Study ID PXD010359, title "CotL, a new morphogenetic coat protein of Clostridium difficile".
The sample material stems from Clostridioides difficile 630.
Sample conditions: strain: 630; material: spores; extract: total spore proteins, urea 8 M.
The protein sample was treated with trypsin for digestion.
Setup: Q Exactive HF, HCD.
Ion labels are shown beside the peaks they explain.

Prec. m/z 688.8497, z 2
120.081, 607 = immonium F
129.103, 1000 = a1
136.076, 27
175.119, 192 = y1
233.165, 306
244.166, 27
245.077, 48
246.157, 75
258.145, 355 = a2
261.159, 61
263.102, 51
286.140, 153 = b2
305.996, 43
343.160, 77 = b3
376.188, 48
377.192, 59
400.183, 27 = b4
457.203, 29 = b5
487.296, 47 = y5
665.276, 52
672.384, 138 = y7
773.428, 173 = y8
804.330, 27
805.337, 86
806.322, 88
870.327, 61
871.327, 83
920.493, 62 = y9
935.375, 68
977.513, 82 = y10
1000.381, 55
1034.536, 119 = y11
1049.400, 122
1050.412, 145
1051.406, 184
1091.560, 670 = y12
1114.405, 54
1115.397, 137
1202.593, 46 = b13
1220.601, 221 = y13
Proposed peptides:
1) [Carbamidomethyl]-VEGGGFTGQAGAIR (85%)
Modifications: carbamidomethylation on the N-terminus; Elemental formula: C58H93N19O20; Matched intensity: 68%; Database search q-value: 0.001; Protein's organism: Clostridioides difficile; Measured neutral mass: 1375.685 Da; Order not shown by the fragments: G8-Q9, A10-I13